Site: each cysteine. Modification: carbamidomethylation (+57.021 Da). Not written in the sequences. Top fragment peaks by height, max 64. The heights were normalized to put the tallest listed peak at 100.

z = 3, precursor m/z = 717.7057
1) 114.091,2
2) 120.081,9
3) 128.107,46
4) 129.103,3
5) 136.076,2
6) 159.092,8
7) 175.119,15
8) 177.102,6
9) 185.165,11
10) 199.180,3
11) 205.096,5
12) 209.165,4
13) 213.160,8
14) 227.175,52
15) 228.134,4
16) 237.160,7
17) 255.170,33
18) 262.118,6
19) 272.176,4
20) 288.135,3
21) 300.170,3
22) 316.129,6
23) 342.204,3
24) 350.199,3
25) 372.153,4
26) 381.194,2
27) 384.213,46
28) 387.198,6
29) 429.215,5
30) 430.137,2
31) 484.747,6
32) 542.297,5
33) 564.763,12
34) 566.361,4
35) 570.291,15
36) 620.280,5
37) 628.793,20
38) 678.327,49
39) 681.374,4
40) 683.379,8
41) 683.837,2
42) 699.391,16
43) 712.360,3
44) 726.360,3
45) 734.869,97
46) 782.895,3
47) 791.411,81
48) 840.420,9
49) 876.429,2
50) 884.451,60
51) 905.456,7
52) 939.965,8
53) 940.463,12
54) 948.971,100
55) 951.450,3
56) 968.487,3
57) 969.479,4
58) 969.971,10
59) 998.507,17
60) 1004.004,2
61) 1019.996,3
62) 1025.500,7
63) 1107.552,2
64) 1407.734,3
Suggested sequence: [Acetyl]-LVEWIIVQCGPDVGRPDR (prob. 0.99)
Chemical formula: C95H151N27O28S
Calculated monoisotopic mass: 2150.0943 Da
Precursor mass error: +0.5 ppm
Intensity explained: 87%
Bonds covered: 12 of 17
Stretches of unproven order: G10-D12, V13-R15, P16-D17
Peaks accounted for: 175.119 [y1+ +R], 387.198 [y3+ +PD], 699.391 [y6+ +VGR], 350.199 [y6++], 968.487 [y9+ +GPD], 484.747 [y9++], 564.763 [y10++ +C], 628.793 [y11++ +Q], 678.327 [y12++ +V], 734.869 [y13++ +I], 791.411 [y14++ +I], 884.451 [y15++ +W], 948.971 [y16++ +E], 998.507 [y17++ +V], 255.170 [b2+ +[Acetyl]-LV], 384.213 [b3+ +E], 570.291 [b4+ +W], 683.379 [b5+ +I], 681.374 [y6-H2O+], 620.280 [y11-NH3++], 726.360 [y13-NH3++], 782.895 [y14-NH3++], 939.965 [y16-H2O++], 940.463 [y16-NH3++], 237.160 [b2-H2O+], 128.107 [a1+], 227.175 [a2+], 542.297 [a4+], 185.165 [int(IV-CO)], 213.160 [int(IV)], 228.134 [int(VQ)], 272.176 [int(WI-CO)], 288.135 [int(EW-CO)], 300.170 [int(WI)], 316.129 [int(EW)], 429.215 [int(EWI)], 430.137 [int(CGPD)], 159.092 [imm. W]

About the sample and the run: Organism(s): Homo sapiens. Proteolysis was carried out with trypsin. MS2 fragmentation method: HCD.